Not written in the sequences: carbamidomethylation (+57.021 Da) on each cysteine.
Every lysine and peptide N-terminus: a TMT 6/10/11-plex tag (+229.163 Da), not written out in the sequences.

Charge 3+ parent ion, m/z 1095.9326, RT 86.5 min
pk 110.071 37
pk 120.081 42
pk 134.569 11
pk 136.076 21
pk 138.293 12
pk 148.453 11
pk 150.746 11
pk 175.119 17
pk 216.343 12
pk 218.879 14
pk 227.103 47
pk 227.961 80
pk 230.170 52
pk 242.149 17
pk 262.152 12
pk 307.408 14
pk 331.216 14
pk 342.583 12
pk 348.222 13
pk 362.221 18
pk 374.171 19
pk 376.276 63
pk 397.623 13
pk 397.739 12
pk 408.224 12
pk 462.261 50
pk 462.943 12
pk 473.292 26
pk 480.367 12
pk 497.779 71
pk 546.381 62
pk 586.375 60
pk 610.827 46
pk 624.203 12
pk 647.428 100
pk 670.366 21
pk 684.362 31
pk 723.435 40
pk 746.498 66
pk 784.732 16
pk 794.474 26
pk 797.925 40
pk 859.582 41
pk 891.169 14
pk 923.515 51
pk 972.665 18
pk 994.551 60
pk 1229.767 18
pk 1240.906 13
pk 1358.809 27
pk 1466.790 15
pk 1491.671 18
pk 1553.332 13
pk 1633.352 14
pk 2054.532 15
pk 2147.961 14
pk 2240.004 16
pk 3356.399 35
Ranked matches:
* TAAIHAEAPEFVQM(ox)SVEQEILVTGIK (confident)
Chemical formula: C141[13C]8H243N33[15N]2O45S | Calculated monoisotopic mass: 3284.7732 Da | Cleavages seen: 19 of 25 | Neutral mass: 3284.776 Da | Stretches of unproven order: P9-E10, M14-V16, Q18-E19, G24-I25
Peak identities: Imm-H (110.071); Imm-F (120.081); int PE (227.103); cleaved tag (230.170); b1 (331.216); b5++ (362.221); int PEF (374.171); y1 (376.276); b6++ (397.739); b7++ (462.261); b3 (473.292); b8++ (497.779); y3 (546.381); b4 (586.375); b10++ (610.827); y4 (647.428); b11++ (684.362); b5 (723.435); y5 (746.498); b6 (794.474); b13++ (797.925); y6 (859.582); b7 (923.515); y7 (972.665); b8 (994.551); y9 (1229.767); y10 (1358.809); b12 (1466.790)

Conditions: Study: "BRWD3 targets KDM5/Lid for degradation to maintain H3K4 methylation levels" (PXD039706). Species of origin: Drosophila melanogaster. Sample details: material: embryos; time: 18-24 h after egg laying; extract: anti-HA immunoprecipitation; mixed conditions: BRWD3-HA IP and Oregon-R control IP, 3 replicates each. Proteins were subjected to digestion with trypsin. Acquired on Orbitrap Fusion with HCD.